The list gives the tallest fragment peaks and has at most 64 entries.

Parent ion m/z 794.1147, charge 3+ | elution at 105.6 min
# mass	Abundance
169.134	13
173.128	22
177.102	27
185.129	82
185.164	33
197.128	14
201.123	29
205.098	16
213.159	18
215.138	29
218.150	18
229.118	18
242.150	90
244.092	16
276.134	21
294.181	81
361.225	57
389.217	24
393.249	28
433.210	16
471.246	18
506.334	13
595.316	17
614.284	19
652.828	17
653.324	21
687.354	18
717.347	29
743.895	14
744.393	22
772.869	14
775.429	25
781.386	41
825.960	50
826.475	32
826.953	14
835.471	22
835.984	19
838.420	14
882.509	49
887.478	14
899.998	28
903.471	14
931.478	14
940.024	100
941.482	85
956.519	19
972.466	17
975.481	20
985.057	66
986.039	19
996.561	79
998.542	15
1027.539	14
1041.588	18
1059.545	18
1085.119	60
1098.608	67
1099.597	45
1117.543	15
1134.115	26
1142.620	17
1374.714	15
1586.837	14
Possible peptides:
#1 LAGFLDLTEQEFRIQLLVFK | 99%
Monoisotopic mass: 2379.3202 Da; Error: +0.9 ppm; Explained intensity: 44%; Bond coverage: 11 of 19
Matched peaks: [(294.18, "y2"), (393.25, "y3"), (197.13, "y3²⁺"), (506.33, "y4"), (775.43, "y12²⁺"), (825.96, "y13²⁺"), (882.51, "y14²⁺"), (940.02, "y15²⁺"), (996.56, "y16²⁺"), (1098.61, "y18²⁺"), (1134.12, "y19²⁺"), (185.13, "b2"), (242.15, "b3"), (389.22, "b4"), (986.04, "b17-NH3²⁺"), (361.23, "a4"), (276.13, "int AGF"), (433.21, "int GFLD")]

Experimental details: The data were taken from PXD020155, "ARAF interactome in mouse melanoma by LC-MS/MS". The sample originates from Mus musculus. Sample details: strain: NRAS-mutated mouse melanoma cells; material: cultured melanoma cells; medium: HAM F-12 with 10% fetal bovine serum; extract: anti-ARAF immunoprecipitation, on-bead tryptic digest. Proteolysis was carried out with trypsin. The instrument in this experiment was Q Exactive HF-X; ions were fragmented by HCD.